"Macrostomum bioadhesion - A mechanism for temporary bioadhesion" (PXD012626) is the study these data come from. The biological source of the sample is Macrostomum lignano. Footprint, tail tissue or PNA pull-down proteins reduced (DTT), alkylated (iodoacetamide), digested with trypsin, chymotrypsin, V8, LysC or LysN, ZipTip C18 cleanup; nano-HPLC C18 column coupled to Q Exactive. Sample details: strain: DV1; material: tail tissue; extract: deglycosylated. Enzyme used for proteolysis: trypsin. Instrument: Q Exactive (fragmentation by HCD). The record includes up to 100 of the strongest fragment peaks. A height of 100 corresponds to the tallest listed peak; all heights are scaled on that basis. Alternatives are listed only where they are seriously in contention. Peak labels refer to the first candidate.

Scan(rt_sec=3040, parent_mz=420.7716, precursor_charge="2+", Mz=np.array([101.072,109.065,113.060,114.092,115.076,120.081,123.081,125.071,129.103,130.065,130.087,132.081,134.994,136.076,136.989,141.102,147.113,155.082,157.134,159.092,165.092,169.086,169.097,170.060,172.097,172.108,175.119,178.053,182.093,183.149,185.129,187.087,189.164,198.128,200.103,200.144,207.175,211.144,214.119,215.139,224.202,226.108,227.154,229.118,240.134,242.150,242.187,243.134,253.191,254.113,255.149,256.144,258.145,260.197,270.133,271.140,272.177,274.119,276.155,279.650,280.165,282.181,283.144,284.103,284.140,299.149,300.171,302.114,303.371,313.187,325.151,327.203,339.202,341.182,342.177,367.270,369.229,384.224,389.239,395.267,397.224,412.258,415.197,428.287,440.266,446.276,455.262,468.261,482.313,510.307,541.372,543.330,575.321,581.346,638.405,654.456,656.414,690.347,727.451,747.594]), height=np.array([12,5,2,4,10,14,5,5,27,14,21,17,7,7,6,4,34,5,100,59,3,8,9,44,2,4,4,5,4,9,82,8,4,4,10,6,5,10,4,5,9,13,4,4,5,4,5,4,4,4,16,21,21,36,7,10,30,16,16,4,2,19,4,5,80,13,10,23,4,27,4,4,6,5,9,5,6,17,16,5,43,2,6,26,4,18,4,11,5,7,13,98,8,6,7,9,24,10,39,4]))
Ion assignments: {"147.11": "y1", "260.20": "y2", "446.28": "y3", "543.33": "y4", "656.41": "y5", "727.45": "y6", "185.13": "b2", "395.27": "b4", "581.35": "b5", "129.10": "y1-H2O", "130.09": "y1-NH3", "242.19": "y2-H2O", "157.13": "a2", "367.27": "a4", "412.26": "parent-NH3++", "282.18": "ALP internal", "397.22": "LPW internal", "468.26": "ALPW internal", "510.31": "LPWI internal", "159.09": "imm W"}
Candidate sequences:
1. IALPWIK (99%)
PTMs: none; Molecular formula: C43H69N9O8; Precursor mass error: +2.1 ppm; Bond coverage: 6 of 6; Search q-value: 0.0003; Precursor neutral mass: 839.529 Da; Residues whose order the peaks leave open: none